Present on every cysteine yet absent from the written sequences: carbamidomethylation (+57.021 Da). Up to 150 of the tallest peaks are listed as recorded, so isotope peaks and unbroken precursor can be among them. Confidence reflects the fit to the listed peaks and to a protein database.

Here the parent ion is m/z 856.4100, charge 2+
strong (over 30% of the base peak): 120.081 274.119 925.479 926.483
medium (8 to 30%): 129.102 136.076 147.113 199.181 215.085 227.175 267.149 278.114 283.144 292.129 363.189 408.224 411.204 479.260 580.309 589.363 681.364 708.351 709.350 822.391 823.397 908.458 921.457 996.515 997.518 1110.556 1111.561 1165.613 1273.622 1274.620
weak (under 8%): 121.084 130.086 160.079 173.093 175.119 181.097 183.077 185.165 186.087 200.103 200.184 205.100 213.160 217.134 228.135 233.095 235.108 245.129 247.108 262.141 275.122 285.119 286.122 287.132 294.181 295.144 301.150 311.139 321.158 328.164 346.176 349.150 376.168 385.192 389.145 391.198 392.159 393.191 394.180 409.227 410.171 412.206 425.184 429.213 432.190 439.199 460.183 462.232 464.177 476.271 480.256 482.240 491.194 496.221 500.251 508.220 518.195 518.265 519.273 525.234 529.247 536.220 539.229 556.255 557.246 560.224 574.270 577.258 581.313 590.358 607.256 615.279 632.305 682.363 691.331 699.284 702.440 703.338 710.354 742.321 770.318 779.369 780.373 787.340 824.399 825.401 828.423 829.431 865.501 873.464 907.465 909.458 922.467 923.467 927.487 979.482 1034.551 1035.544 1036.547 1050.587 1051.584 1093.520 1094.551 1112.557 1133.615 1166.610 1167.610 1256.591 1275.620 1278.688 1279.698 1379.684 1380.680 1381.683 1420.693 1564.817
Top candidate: GSFFYNAPFTTANFK, confident, 99%
Chemical formula: C83H110N18O22; Monoisotopic mass: 1710.8042 Da; Precursor error: +0.7 ppm; Intensity explained: 64%; Bonds covered: 12 of 14; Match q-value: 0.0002; Residues whose order the peaks leave open: G1-F3
Ions assigned:
- 120.081: F immonium
- 121.084: F immonium iso1
- 129.102: y1-H2O
- 130.086: y1-NH3
- 136.076: Y immonium
- 147.113: y1
- 173.093: TA internal
- 186.087: NA internal
- 217.134: PF-CO internal
- 235.108: SF internal
- 245.129: PF internal
- 267.149: FF-CO internal
- 274.119: b3-H2O
- 275.122: b3-H2O iso1
- 278.114: YN internal
- 283.144: NAP internal
- 287.132: TAN internal
- 292.129: b3
- 294.181: y2
- 295.144: FF internal
- 311.139: FY internal
- 328.164: PFT-H2O internal
- 346.176: PFT internal
- 349.150: YNA internal
- 391.198: y3-NH3
- 408.224: y3
- 409.227: y3 iso1
- 411.204: a4
- 412.206: a4 iso1
- 425.184: FYN internal
- 439.199: b4
- 462.232: y4-NH3
- 479.260: y4
- 480.256: y4 iso1
- 496.221: FYNA internal
- 518.265: PFTTA internal
- 519.273: PFTTA internal iso1
- 580.309: y5
- 581.313: y5 iso1
- 632.305: PFTTAN internal
- 681.364: y6
- 682.363: y6 iso1
- 699.284: b6-NH3
- 770.318: b7-NH3
- 787.340: b7
- 828.423: y7
- 829.431: y7 iso1
- 907.465: y8-H2O
- 908.458: y8-NH3
- 909.458: y8-NH3 iso1
- 925.479: y8
- 926.483: y8 iso1
- 927.487: y8 iso2
- 979.482: y9-NH3
- 996.515: y9
- 997.518: y9 iso1
- 1110.556: y10
- 1111.561: y10 iso1
- 1112.557: y10 iso2
- 1256.591: y11-NH3
- 1273.622: y11
- 1274.620: y11 iso1
- 1275.620: y11 iso2
- 1420.693: y12

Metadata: Digestion enzyme: trypsin.